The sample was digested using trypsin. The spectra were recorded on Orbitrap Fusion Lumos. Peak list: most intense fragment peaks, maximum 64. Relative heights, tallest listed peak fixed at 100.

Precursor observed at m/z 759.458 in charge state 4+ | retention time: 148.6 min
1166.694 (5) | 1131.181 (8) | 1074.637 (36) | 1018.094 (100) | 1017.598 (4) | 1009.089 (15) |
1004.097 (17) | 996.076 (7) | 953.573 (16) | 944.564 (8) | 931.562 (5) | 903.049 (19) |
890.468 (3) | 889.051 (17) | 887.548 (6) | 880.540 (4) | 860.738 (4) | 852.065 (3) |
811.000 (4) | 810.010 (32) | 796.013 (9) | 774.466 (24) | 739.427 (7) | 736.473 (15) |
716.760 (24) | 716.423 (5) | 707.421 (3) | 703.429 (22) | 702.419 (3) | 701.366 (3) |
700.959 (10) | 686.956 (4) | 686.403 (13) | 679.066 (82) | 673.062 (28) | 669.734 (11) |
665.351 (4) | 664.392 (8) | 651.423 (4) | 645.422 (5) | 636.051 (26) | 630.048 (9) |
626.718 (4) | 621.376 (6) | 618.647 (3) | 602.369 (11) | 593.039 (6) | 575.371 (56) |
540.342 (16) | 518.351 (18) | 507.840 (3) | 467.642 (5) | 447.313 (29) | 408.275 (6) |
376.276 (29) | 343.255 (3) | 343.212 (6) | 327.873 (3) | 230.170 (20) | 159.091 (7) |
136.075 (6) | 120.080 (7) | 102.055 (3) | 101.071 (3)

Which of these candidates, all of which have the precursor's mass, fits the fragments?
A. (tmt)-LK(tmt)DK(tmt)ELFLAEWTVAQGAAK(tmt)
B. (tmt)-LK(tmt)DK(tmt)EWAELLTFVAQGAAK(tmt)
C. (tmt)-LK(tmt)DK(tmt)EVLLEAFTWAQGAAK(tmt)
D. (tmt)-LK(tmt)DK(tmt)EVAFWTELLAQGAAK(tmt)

Choice D, (tmt)-LK(tmt)DK(tmt)EVAFWTELLAQGAAK(tmt). Matched fragment ions of the b and y series: 11 for A, 11 for B, 13 for C and 25 for D.

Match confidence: 99%
Fragment annotation:
immonium Q	101.071
immonium E	102.055
immonium F	120.080
immonium W	159.091
cleaved tag	230.170
b1	343.255
y1	376.276
b3++	408.275
y2	447.313
b6+++	467.642
y3	518.351
b8+++	540.342
y4	575.371
b9+++	602.369
b10+++	636.051
b5++	651.423
b11+++	679.066
y5-NH3	686.403
b6++	700.959
y5	703.429
b12+++	716.760
b7++	736.473
y6	774.466
b8++	810.010
y7	887.548
b9++	903.049
b10-H2O++	944.564
b10++	953.573
b11-H2O++	1009.089
b11++	1018.094
b12++	1074.637
b13++	1131.181
b14++	1166.694